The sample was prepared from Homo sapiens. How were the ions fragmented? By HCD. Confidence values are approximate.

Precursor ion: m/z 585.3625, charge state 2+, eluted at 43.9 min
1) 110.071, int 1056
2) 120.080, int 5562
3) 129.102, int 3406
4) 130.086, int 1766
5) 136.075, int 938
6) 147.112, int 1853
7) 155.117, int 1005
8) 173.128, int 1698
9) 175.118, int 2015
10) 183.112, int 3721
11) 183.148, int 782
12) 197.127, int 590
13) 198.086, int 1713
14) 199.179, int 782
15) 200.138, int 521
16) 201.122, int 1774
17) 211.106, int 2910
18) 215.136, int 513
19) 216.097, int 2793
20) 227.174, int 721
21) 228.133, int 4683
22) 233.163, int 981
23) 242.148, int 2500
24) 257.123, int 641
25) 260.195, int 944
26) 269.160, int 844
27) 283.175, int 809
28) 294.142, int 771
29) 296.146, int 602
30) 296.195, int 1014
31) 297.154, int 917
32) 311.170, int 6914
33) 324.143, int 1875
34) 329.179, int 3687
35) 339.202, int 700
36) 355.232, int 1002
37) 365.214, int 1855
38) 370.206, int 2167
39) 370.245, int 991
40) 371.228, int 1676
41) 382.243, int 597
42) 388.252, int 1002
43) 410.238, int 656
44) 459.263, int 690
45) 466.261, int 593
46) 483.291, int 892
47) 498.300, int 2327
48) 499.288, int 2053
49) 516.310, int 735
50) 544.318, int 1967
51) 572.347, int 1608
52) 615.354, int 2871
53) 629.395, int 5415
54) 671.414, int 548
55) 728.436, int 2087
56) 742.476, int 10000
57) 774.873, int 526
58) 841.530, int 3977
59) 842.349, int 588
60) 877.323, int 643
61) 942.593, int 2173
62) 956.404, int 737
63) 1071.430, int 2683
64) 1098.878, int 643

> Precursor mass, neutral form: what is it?
That works out to 1168.710 Da: (m/z − 1.00728) × 2.

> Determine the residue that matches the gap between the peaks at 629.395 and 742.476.
Between the peaks lies a gap of 113.081, matching leucine or isoleucine (L/I), for which the residue mass is 113.084.

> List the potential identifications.
1. LNTVLLQQLK | 0.99

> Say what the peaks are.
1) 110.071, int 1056 ?
2) 120.080, int 5562 ?
3) 129.102, int 3406 y1-H2O
4) 130.086, int 1766 y1-NH3
5) 136.075, int 938 ?
6) 147.112, int 1853 y1
7) 155.117, int 1005 ?
8) 173.128, int 1698 ?
9) 175.118, int 2015 ?
10) 183.112, int 3721 ?
11) 183.148, int 782 ?
12) 197.127, int 590 ?
13) 198.086, int 1713 ?
14) 199.179, int 782 ?
15) 200.138, int 521 a2
16) 201.122, int 1774 ?
17) 211.106, int 2910 b2-NH3
18) 215.136, int 513 ?
19) 216.097, int 2793 ?
20) 227.174, int 721 ?
21) 228.133, int 4683 b2
22) 233.163, int 981 ?
23) 242.148, int 2500 ?
24) 257.123, int 641 ?
25) 260.195, int 944 y2
26) 269.160, int 844 ?
27) 283.175, int 809 ?
28) 294.142, int 771 ?
29) 296.146, int 602 ?
30) 296.195, int 1014 ?
31) 297.154, int 917 ?
32) 311.170, int 6914 b3-H2O
33) 324.143, int 1875 ?
34) 329.179, int 3687 b3
35) 339.202, int 700 ?
36) 355.232, int 1002 internal LLQ
37) 365.214, int 1855 ?
38) 370.206, int 2167 internal LQQ
39) 370.245, int 991 ?
40) 371.228, int 1676 y3-NH3
41) 382.243, int 597 ?
42) 388.252, int 1002 y3
43) 410.238, int 656 b4-H2O
44) 459.263, int 690 ?
45) 466.261, int 593 ?
46) 483.291, int 892 internal LLQQ
47) 498.300, int 2327 y4-H2O
48) 499.288, int 2053 y4-NH3
49) 516.310, int 735 y4
50) 544.318, int 1967 ?
51) 572.347, int 1608 ?
52) 615.354, int 2871 ?
53) 629.395, int 5415 y5
54) 671.414, int 548 ?
55) 728.436, int 2087 ?
56) 742.476, int 10000 y6
57) 774.873, int 526 ?
58) 841.530, int 3977 ?
59) 842.349, int 588 ?
60) 877.323, int 643 ?
61) 942.593, int 2173 y8
62) 956.404, int 737 ?
63) 1071.430, int 2683 ?
64) 1098.878, int 643 ?

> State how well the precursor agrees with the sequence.
theoretical_mz=585.3663; error=-6.4 ppm.

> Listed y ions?
y1, y2, y3, y4, y5, y6 and y8.